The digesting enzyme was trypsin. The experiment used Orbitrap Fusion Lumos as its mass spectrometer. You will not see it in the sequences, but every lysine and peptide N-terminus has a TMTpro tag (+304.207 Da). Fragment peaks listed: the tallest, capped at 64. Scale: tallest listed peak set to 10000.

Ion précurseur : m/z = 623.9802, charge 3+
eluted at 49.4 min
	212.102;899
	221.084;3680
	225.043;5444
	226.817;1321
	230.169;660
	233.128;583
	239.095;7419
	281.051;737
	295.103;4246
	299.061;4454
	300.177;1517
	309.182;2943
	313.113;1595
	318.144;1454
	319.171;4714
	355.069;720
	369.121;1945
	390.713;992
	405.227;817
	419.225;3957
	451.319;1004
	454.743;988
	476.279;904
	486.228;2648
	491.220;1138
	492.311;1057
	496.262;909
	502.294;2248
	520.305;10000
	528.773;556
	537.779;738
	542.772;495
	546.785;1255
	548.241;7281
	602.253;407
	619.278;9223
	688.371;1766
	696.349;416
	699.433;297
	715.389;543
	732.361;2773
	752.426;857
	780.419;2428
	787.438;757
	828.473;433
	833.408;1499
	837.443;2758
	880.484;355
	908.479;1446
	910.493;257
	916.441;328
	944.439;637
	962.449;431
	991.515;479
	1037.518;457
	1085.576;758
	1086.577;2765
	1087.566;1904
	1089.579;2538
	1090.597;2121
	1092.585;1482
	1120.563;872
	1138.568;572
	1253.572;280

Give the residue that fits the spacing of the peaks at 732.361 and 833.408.
The peaks are 101.047 apart, matching threonine (T) with residue mass 101.048.

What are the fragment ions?
y3 319.17, y5 491.22, y6 548.24, y7 619.28, y8 732.36, y9 833.41, y10 962.45, y13 1253.57, b3 520.31, b5 780.42, b6 837.44, b7 908.48, b8 1037.52, b9 1138.57, y7-17 602.25, y10-18 944.44, b3-18 502.29, b9-18 1120.56, a3 492.31, a5 752.43, a7 880.48, int(PYG) 318.14

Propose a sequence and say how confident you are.
GGTPYGAT[+27.9949]TIAGGDGSR (probable, 90%)

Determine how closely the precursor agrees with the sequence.
m/z calculated: 623.9802. Resulting error: -0.1 ppm.

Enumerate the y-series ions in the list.
y3, y5, y6, y7, y8, y9, y10 and y13.